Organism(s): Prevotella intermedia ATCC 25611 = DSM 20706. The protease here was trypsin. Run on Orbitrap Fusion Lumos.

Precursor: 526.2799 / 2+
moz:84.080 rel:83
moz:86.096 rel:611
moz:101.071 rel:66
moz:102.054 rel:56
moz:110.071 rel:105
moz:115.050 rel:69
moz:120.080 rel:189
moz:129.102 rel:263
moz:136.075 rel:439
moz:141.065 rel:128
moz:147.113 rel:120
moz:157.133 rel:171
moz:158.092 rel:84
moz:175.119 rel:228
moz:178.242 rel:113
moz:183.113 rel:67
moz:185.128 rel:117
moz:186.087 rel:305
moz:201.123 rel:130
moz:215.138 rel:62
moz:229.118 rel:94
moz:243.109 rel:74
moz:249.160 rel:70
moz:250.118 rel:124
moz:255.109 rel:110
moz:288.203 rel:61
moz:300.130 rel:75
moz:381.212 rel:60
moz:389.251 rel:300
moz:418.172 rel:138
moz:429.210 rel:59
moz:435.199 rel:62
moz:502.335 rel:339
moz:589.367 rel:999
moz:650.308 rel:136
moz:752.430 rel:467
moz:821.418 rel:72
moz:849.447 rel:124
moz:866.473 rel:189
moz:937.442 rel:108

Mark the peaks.
L/I immonium	86.096
b2	115.050
Y immonium	136.075
a3	158.092
y1	175.119
SI-H2O internal	183.113
b3	186.087
SI internal	201.123
IT internal	215.138
GAN internal	243.109
y2	288.203
b4	300.130
y3	389.251
y4	502.335
y5	589.367
y6	752.430
y7-NH3	849.447
y7	866.473

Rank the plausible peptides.
- GGANYSITLR [99%]

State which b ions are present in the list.
b2, b3 and b4.

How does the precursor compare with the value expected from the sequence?
That is an error of -0.5 ppm, since the calculated m/z is 526.2802.

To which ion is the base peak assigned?
The m/z 589.367 peak is y5, meaning the last 5 residues (SITLR), charge 1+.